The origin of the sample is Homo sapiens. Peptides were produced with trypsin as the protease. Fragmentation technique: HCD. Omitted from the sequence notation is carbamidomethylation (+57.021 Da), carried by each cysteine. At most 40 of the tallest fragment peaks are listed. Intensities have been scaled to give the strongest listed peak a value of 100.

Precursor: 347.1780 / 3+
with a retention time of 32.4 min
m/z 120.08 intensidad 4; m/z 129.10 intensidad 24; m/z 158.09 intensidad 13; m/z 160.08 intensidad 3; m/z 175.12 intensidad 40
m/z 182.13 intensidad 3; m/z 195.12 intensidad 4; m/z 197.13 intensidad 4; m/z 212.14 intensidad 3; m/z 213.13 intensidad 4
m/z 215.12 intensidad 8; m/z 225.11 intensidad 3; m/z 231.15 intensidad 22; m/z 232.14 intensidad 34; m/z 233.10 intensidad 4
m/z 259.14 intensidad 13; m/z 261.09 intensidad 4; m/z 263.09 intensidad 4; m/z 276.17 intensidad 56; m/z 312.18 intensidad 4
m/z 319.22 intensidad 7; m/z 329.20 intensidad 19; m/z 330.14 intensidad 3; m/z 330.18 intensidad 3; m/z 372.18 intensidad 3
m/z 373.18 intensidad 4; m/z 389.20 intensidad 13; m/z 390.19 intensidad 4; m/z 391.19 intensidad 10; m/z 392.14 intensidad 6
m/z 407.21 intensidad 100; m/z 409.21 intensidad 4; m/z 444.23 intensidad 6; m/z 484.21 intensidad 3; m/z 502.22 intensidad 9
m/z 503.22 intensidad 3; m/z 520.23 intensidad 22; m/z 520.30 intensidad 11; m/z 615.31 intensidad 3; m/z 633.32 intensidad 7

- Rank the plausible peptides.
  - KMMEIMTR (confident, 99%)

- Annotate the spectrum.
  y1-NH3 = 158.09, y1 = 175.12, internal MT = 233.10, y2-NH3 = 259.14, internal ME = 261.09, internal MM = 263.09, y2 = 276.17, b3-H2O = 373.18, y3-H2O = 389.20, y3-NH3 = 390.19, b3 = 391.19, internal MME = 392.14, y3 = 407.21, b4-H2O = 502.22, b4 = 520.23, y4 = 520.30, b5-H2O = 615.31, b5 = 633.32